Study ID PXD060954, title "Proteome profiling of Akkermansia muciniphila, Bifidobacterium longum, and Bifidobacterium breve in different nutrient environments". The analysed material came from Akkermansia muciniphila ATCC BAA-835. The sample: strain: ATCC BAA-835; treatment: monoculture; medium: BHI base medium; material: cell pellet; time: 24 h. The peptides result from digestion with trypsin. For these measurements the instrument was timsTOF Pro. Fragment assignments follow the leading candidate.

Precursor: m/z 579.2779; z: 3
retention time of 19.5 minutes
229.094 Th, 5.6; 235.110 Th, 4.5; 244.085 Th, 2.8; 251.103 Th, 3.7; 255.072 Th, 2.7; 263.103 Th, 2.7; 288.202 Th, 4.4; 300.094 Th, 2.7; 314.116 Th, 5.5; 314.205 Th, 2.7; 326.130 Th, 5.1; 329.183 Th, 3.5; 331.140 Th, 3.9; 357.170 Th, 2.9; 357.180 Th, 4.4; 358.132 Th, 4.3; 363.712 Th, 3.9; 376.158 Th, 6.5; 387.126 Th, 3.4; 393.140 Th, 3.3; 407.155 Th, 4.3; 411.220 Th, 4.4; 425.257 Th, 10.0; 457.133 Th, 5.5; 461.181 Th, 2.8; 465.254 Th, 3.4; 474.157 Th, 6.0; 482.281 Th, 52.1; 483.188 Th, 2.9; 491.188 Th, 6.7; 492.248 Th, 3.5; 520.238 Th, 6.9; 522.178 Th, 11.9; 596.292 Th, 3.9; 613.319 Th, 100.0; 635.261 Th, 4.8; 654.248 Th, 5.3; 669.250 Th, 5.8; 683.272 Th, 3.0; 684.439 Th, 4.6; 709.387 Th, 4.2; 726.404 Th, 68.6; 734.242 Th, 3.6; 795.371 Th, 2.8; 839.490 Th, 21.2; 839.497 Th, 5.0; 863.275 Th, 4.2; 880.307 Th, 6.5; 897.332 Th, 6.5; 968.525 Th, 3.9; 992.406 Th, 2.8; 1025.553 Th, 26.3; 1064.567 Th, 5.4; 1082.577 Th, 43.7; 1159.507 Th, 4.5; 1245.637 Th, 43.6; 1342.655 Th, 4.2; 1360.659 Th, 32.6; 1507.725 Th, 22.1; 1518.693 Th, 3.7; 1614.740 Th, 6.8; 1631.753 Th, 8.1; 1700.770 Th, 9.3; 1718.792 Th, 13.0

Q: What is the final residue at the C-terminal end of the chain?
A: The residue is arginine (R).

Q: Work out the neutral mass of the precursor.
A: 1734.812 Da, which is the difference m/z − 1.00728 multiplied by 3.

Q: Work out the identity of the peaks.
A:
229.09: b2
263.10: internal FD
288.20: y2
363.71: y6++
376.16: b3
393.14: internal DYGG
407.16: internal YGGE
425.26: y3
465.25: y4-NH3
474.16: b4-NH3
482.28: y4
483.19: internal FDYG
491.19: b4
596.29: y5-NH3
613.32: y5
654.25: b5
709.39: y6-NH3
726.40: y6
839.49: y7
880.31: b8-NH3
897.33: b8
968.53: y8
992.41: b9-H2O
1025.55: y9
1064.57: y10-H2O
1082.58: y10
1245.64: y11
1342.66: y12-H2O
1360.66: y12
1507.73: y13

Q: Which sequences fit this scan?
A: NNFDYGGEILMGHLR
P(correct): 99%
Alternatives: nothing close

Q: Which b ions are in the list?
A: b2, b3, b4, b5 and b8.